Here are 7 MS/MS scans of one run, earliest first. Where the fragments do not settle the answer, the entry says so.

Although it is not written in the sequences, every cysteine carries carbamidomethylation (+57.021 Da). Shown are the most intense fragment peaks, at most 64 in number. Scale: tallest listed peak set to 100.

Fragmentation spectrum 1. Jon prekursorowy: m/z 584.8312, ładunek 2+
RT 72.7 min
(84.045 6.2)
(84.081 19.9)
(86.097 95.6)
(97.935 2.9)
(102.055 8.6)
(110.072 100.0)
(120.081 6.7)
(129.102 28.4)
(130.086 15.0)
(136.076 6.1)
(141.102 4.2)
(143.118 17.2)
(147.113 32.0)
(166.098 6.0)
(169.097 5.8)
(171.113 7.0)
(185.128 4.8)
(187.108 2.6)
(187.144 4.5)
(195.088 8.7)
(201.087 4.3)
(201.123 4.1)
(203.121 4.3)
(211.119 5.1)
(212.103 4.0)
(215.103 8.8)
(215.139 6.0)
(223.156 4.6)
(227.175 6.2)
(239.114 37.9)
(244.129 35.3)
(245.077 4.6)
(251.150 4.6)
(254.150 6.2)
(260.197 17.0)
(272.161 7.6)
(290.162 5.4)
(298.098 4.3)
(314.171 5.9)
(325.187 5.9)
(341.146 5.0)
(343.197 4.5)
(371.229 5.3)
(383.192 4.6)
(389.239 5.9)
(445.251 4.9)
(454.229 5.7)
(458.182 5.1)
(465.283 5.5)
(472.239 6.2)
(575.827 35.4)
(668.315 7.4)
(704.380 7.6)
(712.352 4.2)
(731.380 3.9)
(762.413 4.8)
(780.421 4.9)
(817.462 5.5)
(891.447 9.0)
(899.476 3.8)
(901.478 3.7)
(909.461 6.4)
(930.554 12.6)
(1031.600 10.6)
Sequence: HTILSLDEIK
Estimated probability: 65%
Other candidates: HTLLSLDEIK 35%
These differ only by I and L, which have the same mass.
Peaks accounted for, taking the likeliest candidate: 110.072 = imm(H) | 86.097 = imm(L/I) | 239.114 = b2 | 575.827 = prec-H2O++ | 147.113 = y1 | 129.102 = y1-H2O | 84.081 = imm(K-NH3) | 260.197 = y2 | 130.086 = y1-NH3 | 930.554 = y8 | 1031.600 = y9 | 891.447 = b8-H2O | 102.055 = imm(E) | 704.380 = y6 | 909.461 = b8 | 227.175 = internal IL | 84.045 = imm(E-H2O) | 215.139 = internal TI | 389.239 = y3 | 817.462 = y7 | 465.283 = b4 | 371.229 = y3-H2O | 211.119 = a2 | 780.421 = b7 | 762.413 = b7-H2O | 245.077 = internal DE | 187.144 = internal TI-CO | 201.123 = internal LS

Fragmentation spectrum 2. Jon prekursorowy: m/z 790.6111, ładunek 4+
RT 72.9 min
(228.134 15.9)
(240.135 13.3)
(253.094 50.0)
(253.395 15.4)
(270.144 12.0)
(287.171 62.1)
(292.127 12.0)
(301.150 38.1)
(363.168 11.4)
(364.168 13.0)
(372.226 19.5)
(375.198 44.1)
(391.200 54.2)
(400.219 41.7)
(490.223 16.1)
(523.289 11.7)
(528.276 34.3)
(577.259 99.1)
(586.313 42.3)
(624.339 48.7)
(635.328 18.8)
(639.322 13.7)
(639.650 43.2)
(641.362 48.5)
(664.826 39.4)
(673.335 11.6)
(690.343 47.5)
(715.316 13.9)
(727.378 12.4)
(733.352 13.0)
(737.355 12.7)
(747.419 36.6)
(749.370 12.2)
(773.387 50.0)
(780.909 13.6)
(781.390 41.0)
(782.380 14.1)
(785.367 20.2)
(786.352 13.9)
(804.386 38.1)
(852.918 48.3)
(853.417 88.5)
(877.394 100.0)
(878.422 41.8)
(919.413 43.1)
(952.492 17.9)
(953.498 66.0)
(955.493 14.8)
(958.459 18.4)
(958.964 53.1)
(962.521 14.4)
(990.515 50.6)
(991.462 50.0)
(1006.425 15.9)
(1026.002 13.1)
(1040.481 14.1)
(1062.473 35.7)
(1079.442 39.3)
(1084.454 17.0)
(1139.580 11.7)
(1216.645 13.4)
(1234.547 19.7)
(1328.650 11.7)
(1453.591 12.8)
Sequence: RAQMVYQLPIHDHDPNYCDNLSDAER selected as M+2
Estimated probability: 85%
Residues the ladder does not order: R1-V5, Q7-L8, P9-D14, P15-N16, A24-R26
Peaks accounted for: 577.259 = y5 | 853.417 = b14++ isotope | 391.200 = internal VYQ | 958.964 = b16++ isotope | 990.515 = b8 | 852.918 = b14++ | 690.343 = y6 | 375.198 = y3 | 919.413 = y8 | 586.313 = b5 | 1079.442 = y9 | 804.386 = y7 | 785.367 = b19+++ | 1234.547 = b20++ | 958.459 = b16++ | 1084.454 = y18++ | 490.223 = y4 | 962.521 = a8 | 715.316 = internal PIHDHD | 639.322 = b16+++ | 1453.591 = y12 | 749.370 = b6

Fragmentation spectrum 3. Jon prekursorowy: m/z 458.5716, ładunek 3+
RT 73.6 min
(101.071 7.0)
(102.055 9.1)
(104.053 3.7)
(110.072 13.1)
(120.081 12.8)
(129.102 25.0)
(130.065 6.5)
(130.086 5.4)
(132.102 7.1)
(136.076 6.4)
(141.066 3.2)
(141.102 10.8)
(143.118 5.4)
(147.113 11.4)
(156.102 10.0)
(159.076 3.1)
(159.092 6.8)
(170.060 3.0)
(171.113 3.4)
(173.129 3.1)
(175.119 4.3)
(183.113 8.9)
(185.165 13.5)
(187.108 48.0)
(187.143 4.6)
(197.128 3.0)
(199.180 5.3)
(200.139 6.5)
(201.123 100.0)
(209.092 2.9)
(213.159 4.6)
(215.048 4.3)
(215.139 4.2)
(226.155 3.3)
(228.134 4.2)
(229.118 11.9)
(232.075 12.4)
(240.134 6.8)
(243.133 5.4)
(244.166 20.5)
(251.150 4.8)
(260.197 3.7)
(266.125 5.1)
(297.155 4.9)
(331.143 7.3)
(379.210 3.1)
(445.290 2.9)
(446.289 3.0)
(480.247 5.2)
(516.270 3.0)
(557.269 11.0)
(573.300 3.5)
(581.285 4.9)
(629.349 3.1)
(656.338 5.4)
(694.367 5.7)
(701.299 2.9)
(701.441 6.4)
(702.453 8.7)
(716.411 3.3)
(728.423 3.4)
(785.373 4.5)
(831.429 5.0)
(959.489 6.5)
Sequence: unidentified

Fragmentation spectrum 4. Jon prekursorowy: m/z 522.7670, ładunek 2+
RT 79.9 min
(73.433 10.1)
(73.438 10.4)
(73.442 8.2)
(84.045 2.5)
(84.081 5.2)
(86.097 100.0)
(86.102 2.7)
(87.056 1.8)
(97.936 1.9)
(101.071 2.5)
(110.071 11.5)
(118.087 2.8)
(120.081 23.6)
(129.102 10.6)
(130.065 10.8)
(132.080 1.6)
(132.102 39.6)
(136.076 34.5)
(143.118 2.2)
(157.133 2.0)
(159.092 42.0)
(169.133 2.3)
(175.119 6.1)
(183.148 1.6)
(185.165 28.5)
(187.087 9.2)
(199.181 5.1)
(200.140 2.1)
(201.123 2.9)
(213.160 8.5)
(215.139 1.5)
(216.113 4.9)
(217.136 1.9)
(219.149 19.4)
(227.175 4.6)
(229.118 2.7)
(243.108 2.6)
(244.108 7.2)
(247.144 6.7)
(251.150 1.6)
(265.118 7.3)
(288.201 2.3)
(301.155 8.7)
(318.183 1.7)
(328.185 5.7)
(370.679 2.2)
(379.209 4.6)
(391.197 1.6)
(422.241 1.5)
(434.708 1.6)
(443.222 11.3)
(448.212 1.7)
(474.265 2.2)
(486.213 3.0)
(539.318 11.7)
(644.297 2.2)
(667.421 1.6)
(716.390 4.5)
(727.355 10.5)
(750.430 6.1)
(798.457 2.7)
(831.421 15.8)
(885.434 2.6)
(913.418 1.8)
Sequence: not identified

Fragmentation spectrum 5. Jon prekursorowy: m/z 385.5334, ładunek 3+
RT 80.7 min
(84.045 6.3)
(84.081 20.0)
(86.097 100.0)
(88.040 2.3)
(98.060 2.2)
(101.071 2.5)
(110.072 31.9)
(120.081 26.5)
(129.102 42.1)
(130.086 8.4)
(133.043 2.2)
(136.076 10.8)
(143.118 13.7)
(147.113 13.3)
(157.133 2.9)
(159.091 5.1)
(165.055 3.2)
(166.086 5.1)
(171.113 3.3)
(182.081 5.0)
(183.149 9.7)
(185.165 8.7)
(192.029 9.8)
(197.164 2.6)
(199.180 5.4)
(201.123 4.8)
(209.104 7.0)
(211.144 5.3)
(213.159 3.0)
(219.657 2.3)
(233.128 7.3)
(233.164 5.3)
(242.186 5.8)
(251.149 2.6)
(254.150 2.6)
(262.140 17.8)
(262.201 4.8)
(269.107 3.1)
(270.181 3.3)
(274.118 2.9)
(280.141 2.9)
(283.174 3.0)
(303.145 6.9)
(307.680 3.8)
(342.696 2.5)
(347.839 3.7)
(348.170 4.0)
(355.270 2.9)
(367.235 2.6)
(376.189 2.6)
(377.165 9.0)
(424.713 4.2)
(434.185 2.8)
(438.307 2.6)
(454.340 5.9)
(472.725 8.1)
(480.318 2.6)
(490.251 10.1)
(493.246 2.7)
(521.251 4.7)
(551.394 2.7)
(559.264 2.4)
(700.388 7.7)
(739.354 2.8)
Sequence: LPPYHLMHF
Estimated probability: 50%
Peaks accounted for: 86.097 = imm(L/I) | 110.072 = imm(H) | 120.081 = imm(F) | 136.076 = imm(Y) | 183.149 = a2 | 472.725 = y7++ | 303.145 = y2 | 211.144 = b2 | 166.086 = y1 | 521.251 = y8++ | 348.170 = y8+++ isotope | 347.839 = y8+++ | 269.107 = internal MH | 739.354 = internal PPYHLM | 434.185 = y3 | 251.149 = internal HL

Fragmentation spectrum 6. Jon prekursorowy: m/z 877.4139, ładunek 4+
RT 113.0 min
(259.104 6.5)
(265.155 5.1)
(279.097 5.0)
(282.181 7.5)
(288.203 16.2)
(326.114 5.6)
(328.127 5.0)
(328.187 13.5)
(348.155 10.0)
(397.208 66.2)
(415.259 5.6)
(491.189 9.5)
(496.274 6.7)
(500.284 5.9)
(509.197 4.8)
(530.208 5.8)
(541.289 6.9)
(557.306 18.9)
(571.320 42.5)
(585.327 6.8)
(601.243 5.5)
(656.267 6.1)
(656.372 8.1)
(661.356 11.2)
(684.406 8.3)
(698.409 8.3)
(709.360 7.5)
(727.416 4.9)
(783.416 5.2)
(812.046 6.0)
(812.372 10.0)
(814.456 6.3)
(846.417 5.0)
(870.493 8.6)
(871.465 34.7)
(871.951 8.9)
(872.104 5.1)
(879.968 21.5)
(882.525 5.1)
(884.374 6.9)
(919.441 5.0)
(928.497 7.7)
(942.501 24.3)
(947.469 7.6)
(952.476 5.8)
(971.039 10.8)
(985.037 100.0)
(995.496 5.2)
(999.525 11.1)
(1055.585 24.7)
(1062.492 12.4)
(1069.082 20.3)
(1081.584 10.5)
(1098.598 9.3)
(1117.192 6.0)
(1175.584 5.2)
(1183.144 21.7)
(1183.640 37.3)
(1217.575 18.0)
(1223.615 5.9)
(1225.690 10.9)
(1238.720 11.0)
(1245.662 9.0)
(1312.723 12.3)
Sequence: GVYDDTVALHPPQNFLCECLLDTHSNGIYR selected as M+2
Estimated probability: 60%
Peaks accounted for: 1217.575 = y20++ | 1062.492 = y9 | 947.469 = y8 | 709.360 = y6 | 812.046 = y20+++ | 1175.584 = y10 | 846.417 = y7

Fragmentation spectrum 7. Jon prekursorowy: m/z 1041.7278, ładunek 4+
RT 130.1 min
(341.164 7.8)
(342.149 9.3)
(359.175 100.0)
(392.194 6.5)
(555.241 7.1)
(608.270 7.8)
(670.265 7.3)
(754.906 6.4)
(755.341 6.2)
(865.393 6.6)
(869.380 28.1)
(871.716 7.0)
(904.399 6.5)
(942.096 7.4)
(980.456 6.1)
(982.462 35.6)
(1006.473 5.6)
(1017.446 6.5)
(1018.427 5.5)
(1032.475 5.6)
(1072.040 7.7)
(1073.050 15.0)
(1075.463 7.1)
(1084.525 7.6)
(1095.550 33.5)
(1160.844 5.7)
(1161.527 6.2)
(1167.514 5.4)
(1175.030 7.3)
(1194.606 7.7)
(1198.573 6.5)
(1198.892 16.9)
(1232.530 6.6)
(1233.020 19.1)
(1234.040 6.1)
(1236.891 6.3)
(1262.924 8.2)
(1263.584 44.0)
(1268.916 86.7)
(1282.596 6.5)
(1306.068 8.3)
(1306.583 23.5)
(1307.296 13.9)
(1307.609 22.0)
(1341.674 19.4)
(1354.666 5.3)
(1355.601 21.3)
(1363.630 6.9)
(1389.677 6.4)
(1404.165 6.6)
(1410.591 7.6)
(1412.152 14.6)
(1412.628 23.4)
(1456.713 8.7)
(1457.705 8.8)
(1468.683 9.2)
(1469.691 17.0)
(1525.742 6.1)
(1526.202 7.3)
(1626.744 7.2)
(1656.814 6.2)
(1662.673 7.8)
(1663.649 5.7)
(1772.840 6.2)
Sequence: NMLPDINDDNEDRPEHDGSVKDSIDFVLLNFSEMNK selected as M+1
Estimated probability: 10%
Other candidates: NMLPDIN(deam)DDNEDRPEHDGSVKDSIDFVLLNFSEMNK 10%; NMLPDINDDN(deam)EDRPEHDGSVKDSIDFVLLNFSEMNK 10%; NMLPDINDDNEDR(cit)PEHDGSVKDSIDFVLLNFSEMNK 5%
Peaks accounted for, taking the likeliest candidate: 359.175 = b3 | 1268.916 = y33+++ | 982.462 = y8 | 1095.550 = y9 | 869.380 = y7 | 1341.674 = y11 | 342.149 = b3-NH3 | 1457.705 = y12 isotope | 1456.713 = y12 | 608.270 = y5 | 341.164 = b3-H2O | 1194.606 = y10 | 1072.040 = y19++ | 670.265 = internal PDINDD | 555.241 = internal PDIND | 392.194 = y3 | 1656.814 = y14 | 755.341 = y6

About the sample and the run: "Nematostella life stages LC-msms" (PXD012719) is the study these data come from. The sample was obtained from Nematostella vectensis. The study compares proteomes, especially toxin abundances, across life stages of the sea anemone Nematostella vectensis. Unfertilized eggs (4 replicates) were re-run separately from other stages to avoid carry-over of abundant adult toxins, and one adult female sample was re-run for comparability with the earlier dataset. The protease here was trypsin. Peptides were fragmented with HCD and the spectra were recorded on Q Exactive.